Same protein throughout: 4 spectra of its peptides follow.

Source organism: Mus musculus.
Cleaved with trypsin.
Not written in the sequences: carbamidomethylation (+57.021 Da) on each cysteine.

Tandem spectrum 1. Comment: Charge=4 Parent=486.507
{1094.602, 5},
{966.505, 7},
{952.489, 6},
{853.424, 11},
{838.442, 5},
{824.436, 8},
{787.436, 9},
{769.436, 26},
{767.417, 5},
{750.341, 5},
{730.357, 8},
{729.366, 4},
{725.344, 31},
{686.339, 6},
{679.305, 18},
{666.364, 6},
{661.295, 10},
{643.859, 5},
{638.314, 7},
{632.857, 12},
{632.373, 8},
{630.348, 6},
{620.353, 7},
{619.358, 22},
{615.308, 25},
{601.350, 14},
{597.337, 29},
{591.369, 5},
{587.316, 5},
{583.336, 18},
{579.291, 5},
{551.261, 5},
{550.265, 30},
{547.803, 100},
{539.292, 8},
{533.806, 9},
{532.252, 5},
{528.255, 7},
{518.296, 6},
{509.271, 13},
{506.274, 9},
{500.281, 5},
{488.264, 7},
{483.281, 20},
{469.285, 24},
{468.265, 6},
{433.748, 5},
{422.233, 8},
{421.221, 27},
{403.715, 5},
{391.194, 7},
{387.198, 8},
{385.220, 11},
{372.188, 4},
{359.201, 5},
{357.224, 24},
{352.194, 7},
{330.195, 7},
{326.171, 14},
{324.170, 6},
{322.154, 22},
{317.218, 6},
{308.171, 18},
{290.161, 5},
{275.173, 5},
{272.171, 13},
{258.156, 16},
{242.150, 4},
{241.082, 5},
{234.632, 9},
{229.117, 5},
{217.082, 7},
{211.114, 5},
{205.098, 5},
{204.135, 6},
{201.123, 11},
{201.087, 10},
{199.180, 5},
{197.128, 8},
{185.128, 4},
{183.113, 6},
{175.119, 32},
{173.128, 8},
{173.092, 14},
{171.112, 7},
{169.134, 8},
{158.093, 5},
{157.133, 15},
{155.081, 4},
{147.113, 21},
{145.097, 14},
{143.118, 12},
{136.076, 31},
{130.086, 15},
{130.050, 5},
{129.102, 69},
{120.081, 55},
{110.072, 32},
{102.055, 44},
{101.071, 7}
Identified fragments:
175.119	y_1
322.154	y_2
421.221	y_3
211.114	y_3^2
550.265	y_4
679.305	y_5
750.341	y_6
632.373	b_6
769.436	b_7
385.220	b_7^2
433.748	b_8^2
483.281	b_9^2
1094.602	b_10
547.803	b_10^2
597.337	b_11^2
632.857	b_12^2
422.233	b_12^3
158.093	y_1-NH3
357.224	y_3-CH4SO
532.252	y_4-H2O
615.308	y_5-CH4SO
661.295	y_5-H2O
258.156	b_5-H2O^2
539.292	b_10-NH3^2
326.171	int. PVE
391.194	int. AYGV
102.055	imm E
110.072	imm H
136.076	imm Y
First choice: KLAYGVHPVEVAEEVM(ox)R
Match confidence: 99%

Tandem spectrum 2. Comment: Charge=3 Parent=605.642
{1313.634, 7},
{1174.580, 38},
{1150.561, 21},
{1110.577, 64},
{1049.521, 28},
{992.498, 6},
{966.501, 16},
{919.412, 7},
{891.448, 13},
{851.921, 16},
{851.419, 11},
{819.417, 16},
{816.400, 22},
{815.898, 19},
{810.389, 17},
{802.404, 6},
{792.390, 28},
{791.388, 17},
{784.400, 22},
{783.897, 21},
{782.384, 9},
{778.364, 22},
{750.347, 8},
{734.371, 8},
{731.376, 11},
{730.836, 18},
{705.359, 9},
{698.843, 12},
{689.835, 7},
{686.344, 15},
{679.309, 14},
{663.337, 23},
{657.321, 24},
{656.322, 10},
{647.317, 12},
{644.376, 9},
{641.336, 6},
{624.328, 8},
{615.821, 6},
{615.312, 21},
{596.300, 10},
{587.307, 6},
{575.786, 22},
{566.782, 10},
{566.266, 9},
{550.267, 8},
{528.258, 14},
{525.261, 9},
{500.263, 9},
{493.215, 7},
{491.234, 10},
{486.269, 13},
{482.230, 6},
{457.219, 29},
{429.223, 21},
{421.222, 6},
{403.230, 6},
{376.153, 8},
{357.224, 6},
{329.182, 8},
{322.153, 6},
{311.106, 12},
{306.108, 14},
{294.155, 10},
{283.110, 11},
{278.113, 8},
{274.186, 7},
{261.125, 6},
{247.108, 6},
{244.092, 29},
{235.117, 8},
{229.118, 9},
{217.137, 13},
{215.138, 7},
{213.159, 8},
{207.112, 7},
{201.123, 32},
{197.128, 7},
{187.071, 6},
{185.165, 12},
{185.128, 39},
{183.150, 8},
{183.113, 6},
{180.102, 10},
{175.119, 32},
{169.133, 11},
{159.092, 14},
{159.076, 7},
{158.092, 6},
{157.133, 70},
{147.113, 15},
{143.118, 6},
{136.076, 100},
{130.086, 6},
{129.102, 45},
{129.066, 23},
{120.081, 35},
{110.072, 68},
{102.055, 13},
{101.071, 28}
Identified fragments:
175.119	y_1
322.153	y_2
421.222	y_3
550.267	y_4
679.309	y_5
750.347	y_6
1174.580	y_10
656.322	y_11^2
734.371	y_13^2
815.898	y_14^2
851.419	y_15^2
185.128	b_2
641.336	b_6
966.501	b_9
158.092	y_1-NH3
357.224	y_3-CH4SO
615.312	y_5-CH4SO
686.344	y_6-CH4SO
1110.577	y_10-CH4SO
647.317	y_11-H2O^2
783.897	y_14-CH4SO^2
819.417	y_15-CH4SO^2
486.269	b_5-H2O
624.328	b_12-H2O^2
157.133	a_2
294.155	int. GVH
376.153	int. EVM(ox)
457.219	int. YGVH
102.055	imm E
110.072	imm H
136.076	imm Y
784.400	y_14-CH4SO^2 isotope
816.400	y_14^2 isotope
851.921	y_15^2 isotope
First choice: LAYGVHPVEVAEEVM(ox)R
Match confidence: 99%

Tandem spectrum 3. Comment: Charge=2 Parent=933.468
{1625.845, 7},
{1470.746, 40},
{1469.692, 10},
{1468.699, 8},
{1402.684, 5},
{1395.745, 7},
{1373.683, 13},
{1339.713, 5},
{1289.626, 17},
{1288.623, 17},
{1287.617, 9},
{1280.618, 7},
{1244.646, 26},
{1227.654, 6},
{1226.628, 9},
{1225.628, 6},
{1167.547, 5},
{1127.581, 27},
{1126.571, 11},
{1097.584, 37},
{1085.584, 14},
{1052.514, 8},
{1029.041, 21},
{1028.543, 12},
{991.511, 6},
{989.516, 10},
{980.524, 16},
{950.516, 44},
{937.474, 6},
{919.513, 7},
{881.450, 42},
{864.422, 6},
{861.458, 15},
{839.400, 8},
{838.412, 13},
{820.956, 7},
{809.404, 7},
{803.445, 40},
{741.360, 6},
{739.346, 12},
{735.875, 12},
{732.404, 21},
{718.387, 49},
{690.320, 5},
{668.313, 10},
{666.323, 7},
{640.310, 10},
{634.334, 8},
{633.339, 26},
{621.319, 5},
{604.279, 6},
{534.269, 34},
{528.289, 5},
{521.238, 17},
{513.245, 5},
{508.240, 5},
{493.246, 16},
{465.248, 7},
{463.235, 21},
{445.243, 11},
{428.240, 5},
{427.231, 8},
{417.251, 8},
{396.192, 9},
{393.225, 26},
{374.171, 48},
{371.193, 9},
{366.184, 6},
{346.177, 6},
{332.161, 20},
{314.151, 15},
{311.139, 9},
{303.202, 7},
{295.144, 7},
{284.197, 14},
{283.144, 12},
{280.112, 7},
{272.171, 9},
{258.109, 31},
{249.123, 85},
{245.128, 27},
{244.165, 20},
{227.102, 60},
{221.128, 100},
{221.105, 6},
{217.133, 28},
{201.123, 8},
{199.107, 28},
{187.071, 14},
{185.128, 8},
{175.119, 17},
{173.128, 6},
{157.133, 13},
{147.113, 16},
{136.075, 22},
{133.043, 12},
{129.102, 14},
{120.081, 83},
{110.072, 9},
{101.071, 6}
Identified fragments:
147.113	y_1
303.202	y_3
463.235	y_4
534.269	y_5
633.339	y_6
732.404	y_7
803.445	y_8
950.516	y_9
1097.584	y_10
1244.646	y_11
1373.683	y_12
1470.746	y_13
735.875	y_13^2
809.404	y_14^2
249.123	b_2
396.192	b_3
493.246	b_4
129.102	y_1-H2O
604.279	b_5-H2O
221.128	a_2
465.248	a_4
366.184	int. FFA
374.171	int. FPE
417.251	int. FAVV
521.238	int. FFPE
668.313	int. PEFFF
739.346	int. PEFFFA
120.081	imm F
133.043	imm C(cam)
First choice: TFFPEFFFAVVACGVK
Match confidence: 99%
Likely interfering peptide: YFAGNLASGGAAGATSLCFVYPLDFAR/3 at m/z 932.79, with y_1 175.119, b_2 311.139, y_3 393.225, b_6 666.323, y_6 718.387, y_7 881.450, y_8 980.524, y_9 1127.581, y_10 1287.617

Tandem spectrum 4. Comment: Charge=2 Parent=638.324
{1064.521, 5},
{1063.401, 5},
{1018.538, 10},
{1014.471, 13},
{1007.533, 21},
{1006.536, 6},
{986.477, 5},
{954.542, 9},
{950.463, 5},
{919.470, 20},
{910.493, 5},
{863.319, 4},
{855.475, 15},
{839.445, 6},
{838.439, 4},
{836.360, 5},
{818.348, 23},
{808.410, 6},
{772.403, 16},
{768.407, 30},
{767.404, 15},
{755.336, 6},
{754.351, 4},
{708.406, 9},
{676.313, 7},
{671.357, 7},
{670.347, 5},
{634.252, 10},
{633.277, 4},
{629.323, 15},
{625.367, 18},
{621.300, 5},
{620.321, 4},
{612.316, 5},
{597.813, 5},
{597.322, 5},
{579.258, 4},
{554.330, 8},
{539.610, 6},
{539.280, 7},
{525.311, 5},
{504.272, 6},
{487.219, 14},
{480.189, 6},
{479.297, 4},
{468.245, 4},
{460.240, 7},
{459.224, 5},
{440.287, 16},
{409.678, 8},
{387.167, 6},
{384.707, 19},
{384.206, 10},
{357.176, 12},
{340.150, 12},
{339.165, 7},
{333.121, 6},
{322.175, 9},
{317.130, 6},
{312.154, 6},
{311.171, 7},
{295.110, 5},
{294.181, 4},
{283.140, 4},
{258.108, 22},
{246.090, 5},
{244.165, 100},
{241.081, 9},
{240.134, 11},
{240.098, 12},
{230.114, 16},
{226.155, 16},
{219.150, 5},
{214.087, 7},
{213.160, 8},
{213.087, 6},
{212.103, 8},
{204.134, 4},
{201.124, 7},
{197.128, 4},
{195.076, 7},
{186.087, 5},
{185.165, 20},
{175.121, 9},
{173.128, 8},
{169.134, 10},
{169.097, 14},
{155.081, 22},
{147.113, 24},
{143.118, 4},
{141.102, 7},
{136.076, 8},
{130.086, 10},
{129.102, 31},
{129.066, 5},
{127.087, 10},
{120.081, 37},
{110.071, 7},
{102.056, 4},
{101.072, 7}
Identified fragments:
147.113	y_1
244.165	y_2
440.287	y_4
554.330	y_5
625.367	y_6
772.403	y_7
919.470	y_8
460.240	y_8^2
1018.538	y_9
258.108	b_2
357.176	b_3
836.360	b_7
129.102	y_1-H2O
130.086	y_1-NH3
226.155	y_2-H2O
708.406	y_7-CH4SO
855.475	y_8-CH4SO
954.542	y_9-CH4SO
240.098	b_2-H2O
241.081	b_2-NH3
339.165	b_3-H2O
340.150	b_3-NH3
487.219	b_4-NH3
634.252	b_5-NH3
818.348	b_7-H2O
1014.471	b_9-H2O
101.072	a_1
230.114	a_2
629.323	prec-H2O^2
169.134	int. PV-CO
186.087	int. AN
197.128	int. PV
212.103	int. NP
283.140	int. ANP
294.181	int. PVP
295.110	int. FM(ox)
311.171	int. NPV
333.121	int. M(ox)AN
480.189	int. FM(ox)AN
102.056	imm E
120.081	imm F
First choice: QEVFM(ox)ANPVPK
Match confidence: 99%

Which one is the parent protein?
Dehydrogenase/reductase SDR family member 7C (Dhrs7c, Q8CHS7).

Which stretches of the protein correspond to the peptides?
KLAYGVHPVEVAEEVMR (247-263), LAYGVHPVEVAEEVMR (248-263), QEVFMANPVPK (270-280), TFFPEFFFAVVACGVK (287-302).

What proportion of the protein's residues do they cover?
Of the 311 residues in the protein, the peptides cover 44, or 14%.